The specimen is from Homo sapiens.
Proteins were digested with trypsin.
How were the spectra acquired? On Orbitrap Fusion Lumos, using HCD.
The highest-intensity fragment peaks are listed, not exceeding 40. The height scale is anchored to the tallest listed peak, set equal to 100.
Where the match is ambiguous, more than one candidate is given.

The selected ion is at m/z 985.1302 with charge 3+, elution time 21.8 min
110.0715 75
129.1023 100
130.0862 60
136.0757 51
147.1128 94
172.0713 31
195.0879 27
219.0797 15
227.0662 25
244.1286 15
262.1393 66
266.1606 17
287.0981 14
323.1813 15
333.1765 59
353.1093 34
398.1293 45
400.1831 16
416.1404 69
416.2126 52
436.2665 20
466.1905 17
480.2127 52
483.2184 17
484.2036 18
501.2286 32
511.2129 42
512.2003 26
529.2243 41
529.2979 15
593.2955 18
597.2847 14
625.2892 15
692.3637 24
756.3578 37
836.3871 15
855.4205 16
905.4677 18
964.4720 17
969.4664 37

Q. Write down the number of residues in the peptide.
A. The peptide has 25 residues.

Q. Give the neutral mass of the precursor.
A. It is 2952.369 Da, since (m/z − 1.00728) × 3 gives that value.

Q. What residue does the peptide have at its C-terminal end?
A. K, that is, lysine.

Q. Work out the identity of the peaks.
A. 147.1128 y1, 262.1393 y2, 333.1765 y3, 480.2127 y4, 593.2955 y5, 756.3578 y6, 855.4205 y7, 969.4664 y8, 597.2847 y10(2+), 416.1404 b4, 529.2243 b5, 836.3871 b8, 129.1023 y1-H2O, 130.0862 y1-NH3, 244.1286 y2-H2O, 416.2126 y4-CH4SO, 529.2979 y5-CH4SO, 692.3637 y6-CH4SO, 905.4677 y8-CH4SO, 227.0662 b2-H2O, 398.1293 b4-H2O, 511.2129 b5-H2O, 512.2003 b5-NH3, 501.2286 a5, 172.0713 internal GN, 195.0879 internal GH, 219.0797 internal M[Oxidation]A, 266.1606 internal HK, 287.0981 internal DGN, 323.1813 internal GHK, 400.1831 internal DGNI, 436.2665 internal LGHK, 110.0715 imm H, 136.0757 imm Y

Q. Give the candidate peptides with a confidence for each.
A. {"EDGNILGHKLEYNYNSHNVYIM[Oxidation]ADK": 0.99}

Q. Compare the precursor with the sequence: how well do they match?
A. That is an error of -0.8 ppm, since the calculated m/z is 985.1310.

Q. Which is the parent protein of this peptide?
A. Green fluorescent protein (GFP, P42212, Aequorea victoria), residues 132 to 156.

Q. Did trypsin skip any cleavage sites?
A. The number of missed sites is 1: after K9.